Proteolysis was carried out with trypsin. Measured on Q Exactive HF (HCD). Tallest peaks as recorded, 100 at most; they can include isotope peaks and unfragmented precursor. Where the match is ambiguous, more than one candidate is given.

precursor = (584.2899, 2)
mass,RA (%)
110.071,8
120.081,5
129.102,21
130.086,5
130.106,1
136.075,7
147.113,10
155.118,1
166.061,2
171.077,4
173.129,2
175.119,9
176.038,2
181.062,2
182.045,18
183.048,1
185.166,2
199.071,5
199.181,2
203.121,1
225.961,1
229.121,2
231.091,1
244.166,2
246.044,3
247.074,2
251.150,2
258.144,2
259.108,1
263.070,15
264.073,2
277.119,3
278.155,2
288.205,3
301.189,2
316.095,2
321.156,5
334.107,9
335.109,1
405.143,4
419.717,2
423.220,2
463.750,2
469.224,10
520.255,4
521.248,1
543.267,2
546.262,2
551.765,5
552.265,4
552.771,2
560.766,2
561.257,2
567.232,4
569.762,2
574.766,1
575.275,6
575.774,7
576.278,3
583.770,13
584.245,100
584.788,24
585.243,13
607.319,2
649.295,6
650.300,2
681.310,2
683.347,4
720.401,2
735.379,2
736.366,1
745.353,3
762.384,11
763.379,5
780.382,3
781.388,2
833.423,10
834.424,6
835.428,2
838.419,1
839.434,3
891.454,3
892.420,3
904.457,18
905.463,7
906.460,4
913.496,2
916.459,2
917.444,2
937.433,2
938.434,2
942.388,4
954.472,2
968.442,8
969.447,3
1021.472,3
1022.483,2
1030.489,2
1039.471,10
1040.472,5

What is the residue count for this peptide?
The peptide has 10 residues.

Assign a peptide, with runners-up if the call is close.
KAGMVEEFEK (0.99)

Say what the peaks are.
Imm-F	120.081
y1-18	129.102
y1-17	130.086
y1-18 M+1	130.106
y1	147.113
y2-18	258.144
y3	423.220
p-18^2+	575.275
p-17^2+	575.774
p-17^2+ M+1	576.278
y5	681.310
b7	745.353
y6	780.382
y6 M+1	781.388
b8	892.420
y8	968.442
y8 M+1	969.447
b9	1021.472
b9 M+1	1022.483
y9	1039.471
y9 M+1	1040.472